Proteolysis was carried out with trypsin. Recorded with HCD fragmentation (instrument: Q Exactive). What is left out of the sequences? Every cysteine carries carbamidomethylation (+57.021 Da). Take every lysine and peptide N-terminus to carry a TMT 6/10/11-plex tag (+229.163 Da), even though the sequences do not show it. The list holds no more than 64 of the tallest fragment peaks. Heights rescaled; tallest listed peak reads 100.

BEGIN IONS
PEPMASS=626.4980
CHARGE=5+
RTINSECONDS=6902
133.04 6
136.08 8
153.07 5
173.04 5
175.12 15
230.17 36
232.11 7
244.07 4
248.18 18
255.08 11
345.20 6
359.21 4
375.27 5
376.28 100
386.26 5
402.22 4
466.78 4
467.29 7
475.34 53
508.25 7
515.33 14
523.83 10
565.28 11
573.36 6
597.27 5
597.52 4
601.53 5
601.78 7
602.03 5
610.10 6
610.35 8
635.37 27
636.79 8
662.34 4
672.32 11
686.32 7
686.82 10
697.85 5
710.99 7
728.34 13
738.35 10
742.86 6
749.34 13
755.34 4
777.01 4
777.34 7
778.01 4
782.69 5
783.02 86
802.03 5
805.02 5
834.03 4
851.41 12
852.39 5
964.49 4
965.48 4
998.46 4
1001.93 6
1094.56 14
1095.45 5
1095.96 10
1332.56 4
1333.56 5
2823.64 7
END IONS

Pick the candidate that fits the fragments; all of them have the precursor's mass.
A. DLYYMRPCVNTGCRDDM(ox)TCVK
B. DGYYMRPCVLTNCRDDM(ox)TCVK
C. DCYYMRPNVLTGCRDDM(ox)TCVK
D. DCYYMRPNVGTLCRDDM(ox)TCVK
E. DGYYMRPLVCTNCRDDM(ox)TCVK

B
Number of matched b and y ions: 6 for A, 13 for B, 6 for C, 6 for D and 11 for E.

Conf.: very high
Peak assignments:
y_1 +K: 376.28
y_2 +V: 475.34
y_3 +C: 635.37
b_1 +D: 345.20
b_2 +G: 402.22
b_3 +Y: 565.28
b_4 +Y: 728.34
b_6++ +MR: 508.25
b_8++ +PC: 636.79
b_9++ +V: 686.32
b_10++ +L: 742.86
b_15+++: 710.99
b_16+++ +D: 749.34
b_6-NH3: 998.46
imm C(cam): 133.04
imm Y: 136.08
cleaved tag: 230.17
b_9++ 13C: 686.82